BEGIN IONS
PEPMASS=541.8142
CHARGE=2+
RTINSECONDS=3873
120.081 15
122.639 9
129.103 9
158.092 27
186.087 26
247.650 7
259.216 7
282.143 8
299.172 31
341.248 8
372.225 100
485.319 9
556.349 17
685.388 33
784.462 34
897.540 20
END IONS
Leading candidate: NALVEAIPGAK - 0.99
Mods: none; Intensity explained: 85%; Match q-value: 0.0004; Order taken from the database: N1-A2, A6-I7, P8-K11
Labelled peaks: {"y1-H2O": 129.103, "a2": 158.092, "b2": 186.087, "b3-NH3": 282.143, "b3": 299.172, "y4": 372.225, "y6": 556.349, "y7": 685.388, "y8": 784.462, "y9": 897.540}

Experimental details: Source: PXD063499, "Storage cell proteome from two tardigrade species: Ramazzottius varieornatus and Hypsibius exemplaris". Organisms in this study: Ramazzottius varieornatus and Hypsibius exemplaris. Sample conditions: material: storage cells; treatment: starved 48 h. Protease used: trypsin. Fragment spectra were generated by HCD and measured on Orbitrap Exploris 480.